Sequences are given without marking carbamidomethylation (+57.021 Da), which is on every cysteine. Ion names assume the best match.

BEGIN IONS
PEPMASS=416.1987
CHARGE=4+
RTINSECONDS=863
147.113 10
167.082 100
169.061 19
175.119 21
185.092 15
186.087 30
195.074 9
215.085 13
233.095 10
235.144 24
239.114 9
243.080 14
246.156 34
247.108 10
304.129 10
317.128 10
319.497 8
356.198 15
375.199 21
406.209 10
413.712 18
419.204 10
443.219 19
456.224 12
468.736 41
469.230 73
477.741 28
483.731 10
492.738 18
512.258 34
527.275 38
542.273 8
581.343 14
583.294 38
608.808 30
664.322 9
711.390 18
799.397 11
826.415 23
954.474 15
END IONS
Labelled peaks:
175.119: y1
246.156: y2
375.199: y3
512.258: y4
583.294: y5
711.390: y6
356.198: y6^2+
826.415: y7
413.712: y7^2+
954.474: y8
477.741: y8^2+
527.275: y9^2+
608.808: y10^2+
406.209: y10^3+
468.736: y8-H2O^2+
469.230: y8-NH3^2+
664.322: y11-NH3^2+
243.080: b2-H2O
233.095: a2
186.087: internal-GQ
317.128: internal-MGQ
Top hit: EMGQYVQDKAHEAR (99%)
Modifications: none
Elemental formula: C69H108N22O24S
Monoisotopic mass: 1660.7628 Da
Precursor error: +1.8 ppm
Intensity explained: 62%
Bonds covered: 10 of 13
Organism: Arabidopsis thaliana
Precursor neutral mass: 1660.766 Da

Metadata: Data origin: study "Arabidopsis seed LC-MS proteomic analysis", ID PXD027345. Taxonomy: Arabidopsis thaliana. Sample details: strain: Columbia-0; material: germinating seeds; genotype: wild type; extract: total protein, chloroform/methanol precipitation, tryptic digest. The proteins underwent trypsin digestion. Instrument: Q Exactive HF; fragmentation: HCD.